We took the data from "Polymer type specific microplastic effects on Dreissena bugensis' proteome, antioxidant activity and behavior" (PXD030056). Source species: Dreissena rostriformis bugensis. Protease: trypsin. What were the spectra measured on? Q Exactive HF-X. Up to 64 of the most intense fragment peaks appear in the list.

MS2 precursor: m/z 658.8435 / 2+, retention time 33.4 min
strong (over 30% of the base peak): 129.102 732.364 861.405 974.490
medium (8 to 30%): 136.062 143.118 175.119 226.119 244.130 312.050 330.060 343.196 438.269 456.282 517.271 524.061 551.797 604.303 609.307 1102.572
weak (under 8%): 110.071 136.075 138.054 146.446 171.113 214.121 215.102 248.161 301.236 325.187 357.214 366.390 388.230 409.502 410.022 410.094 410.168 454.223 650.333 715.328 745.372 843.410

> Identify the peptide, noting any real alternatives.
VDKLEQSENVR (prob. 99%)

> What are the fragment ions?
y1 (175.12), internal-NV (214.12), b2 (215.10), internal-DK (244.13), b3-18 (325.19), b3 (343.20), internal-DKL (357.21), y3 (388.23), b4-18 (438.27), b4 (456.28), y4 (517.27), y9^2+ (551.80), y5 (604.30), y10^2+ (609.31), prec-17^2+ (650.33), y6-17 (715.33), y6 (732.36), y7 (861.41), y8 (974.49), y9 (1102.57)

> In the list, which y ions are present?
y1, y3, y4, y5, y6, y7, y8, y9 and y10.

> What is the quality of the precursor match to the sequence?
Expected m/z 658.8439; deviation -0.6 ppm.

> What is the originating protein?
Clathrin heavy chain (DPMN_010657, A0A9D4N2J7, Dreissena polymorpha), residues 912 to 922.

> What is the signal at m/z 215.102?
The ion b2 gives the peak at m/z 215.102; it corresponds to the first 2 residues (VD), charge 1+.